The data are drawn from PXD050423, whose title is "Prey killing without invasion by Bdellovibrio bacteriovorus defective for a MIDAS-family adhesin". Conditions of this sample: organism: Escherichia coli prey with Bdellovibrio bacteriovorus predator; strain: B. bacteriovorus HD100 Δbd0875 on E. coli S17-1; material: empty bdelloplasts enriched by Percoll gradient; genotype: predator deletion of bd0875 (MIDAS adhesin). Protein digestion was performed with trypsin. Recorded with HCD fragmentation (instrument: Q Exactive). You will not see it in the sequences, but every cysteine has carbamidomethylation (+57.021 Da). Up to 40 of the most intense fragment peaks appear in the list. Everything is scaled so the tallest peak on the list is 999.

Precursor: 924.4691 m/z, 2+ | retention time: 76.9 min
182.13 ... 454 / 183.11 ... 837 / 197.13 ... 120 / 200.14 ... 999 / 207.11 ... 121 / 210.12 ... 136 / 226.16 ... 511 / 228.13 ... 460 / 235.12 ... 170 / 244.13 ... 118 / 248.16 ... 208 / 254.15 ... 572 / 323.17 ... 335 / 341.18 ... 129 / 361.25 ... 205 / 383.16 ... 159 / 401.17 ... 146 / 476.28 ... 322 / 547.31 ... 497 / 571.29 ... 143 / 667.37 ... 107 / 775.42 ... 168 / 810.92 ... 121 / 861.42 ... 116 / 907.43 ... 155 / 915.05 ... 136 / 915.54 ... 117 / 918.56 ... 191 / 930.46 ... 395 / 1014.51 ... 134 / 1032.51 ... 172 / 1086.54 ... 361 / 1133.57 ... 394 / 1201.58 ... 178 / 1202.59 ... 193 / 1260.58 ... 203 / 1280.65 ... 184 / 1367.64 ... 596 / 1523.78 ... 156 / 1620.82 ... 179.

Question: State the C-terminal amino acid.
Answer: K, that is, lysine.

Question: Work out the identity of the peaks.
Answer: a2 = 200.14 | y12 = 1367.64 | internal VPG = 254.15 | y5 = 547.31 | b2 = 228.13 | y10 = 1133.57 | y4 = 476.28 | y2 = 248.16 | y3 = 361.25 | b11 = 1202.59 | y11 = 1280.65 | y15 = 1620.82 | y9 = 1032.51 | y7 = 775.42 | y14 = 1523.78 | b2-H2O = 210.12 | y9-H2O = 1014.51 | internal PGVS = 341.18 | y15 2+ = 810.92 | internal VP = 197.13 | internal GVS = 244.13

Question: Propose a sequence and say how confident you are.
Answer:
* QVPGVSFTEQEVADLTK: 99%

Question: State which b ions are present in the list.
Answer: b2 and b11.